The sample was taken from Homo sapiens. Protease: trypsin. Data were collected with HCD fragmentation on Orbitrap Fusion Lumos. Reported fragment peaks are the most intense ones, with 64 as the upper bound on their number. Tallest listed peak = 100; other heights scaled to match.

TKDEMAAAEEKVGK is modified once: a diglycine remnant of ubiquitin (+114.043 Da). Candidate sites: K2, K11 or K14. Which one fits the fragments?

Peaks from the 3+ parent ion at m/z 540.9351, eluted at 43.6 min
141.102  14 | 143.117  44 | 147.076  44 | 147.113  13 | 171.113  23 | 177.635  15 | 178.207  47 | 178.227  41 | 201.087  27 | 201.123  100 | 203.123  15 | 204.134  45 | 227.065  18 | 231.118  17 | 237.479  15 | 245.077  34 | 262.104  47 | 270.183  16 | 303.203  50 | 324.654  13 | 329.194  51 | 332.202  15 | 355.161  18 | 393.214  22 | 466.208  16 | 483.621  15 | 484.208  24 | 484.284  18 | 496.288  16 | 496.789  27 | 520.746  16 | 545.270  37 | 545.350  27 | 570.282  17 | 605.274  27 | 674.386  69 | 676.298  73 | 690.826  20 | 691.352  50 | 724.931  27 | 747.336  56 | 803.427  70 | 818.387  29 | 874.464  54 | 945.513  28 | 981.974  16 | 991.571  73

The modification is located at K11, i.e. TKDEMAAAEEK[+114.0429]VGK. Ion(s) y1 at 147.113, y2 at 204.134 and y3 at 303.203: match for K11, no match for K14. The ions y5 at 674.386, b6 at 676.298 and y6 at 803.427 fit K11 and not K2.

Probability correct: 99%
Peak identities: 147.113 -> y1, 204.134 -> y2, 303.203 -> y3, 393.214 -> y6-H2O++, 674.386 -> y5, 676.298 -> b6, 747.336 -> b7, 803.427 -> y6, 874.464 -> y7, 945.513 -> y8